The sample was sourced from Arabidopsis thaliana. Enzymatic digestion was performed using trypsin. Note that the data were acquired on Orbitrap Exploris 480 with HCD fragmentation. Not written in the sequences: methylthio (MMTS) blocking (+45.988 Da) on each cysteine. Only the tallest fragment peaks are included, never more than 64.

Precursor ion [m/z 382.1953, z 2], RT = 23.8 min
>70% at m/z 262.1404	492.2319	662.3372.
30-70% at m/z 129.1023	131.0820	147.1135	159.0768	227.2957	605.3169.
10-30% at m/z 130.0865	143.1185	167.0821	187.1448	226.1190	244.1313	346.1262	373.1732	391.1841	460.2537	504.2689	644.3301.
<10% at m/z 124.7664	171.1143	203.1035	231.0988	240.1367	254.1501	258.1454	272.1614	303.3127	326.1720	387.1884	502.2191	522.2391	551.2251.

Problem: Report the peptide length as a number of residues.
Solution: A total of 7 residues.

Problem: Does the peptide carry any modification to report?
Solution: No, none.

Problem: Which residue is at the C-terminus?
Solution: Lysine (K)

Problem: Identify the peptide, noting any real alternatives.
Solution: {"TGLTEDK": "99%"}

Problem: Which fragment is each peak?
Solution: 147.1135 [y(1) +K], 262.1404 [y(2) +D], 391.1841 [y(3) +E], 492.2319 [y(4) +T], 605.3169 [y(5) +L], 662.3372 [y(6) +G], 159.0768 [b(2) +TG], 272.1614 [b(3) +L], 129.1023 [y(1)-H2O], 130.0865 [y(1)-NH3], 244.1313 [y(2)-H2O], 373.1732 [y(3)-H2O], 644.3301 [y(6)-H2O], 254.1501 [b(3)-H2O], 131.0820 [a(2)], 143.1185 [int. GL-CO], 171.1143 [int. GL], 203.1035 [int. TE-CO], 231.0988 [int. TE], 346.1262 [int. TED]

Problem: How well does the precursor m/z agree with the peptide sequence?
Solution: Against the calculated m/z of 382.1953, the error is +0.1 ppm.

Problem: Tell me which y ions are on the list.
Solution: y1, y2, y3, y4, y5 and y6.

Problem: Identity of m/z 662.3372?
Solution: Assignment for m/z 662.3372: y(6), i.e. the last 6 residues (GLTEDK), charge 1+.

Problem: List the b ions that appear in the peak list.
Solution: b2 and b3.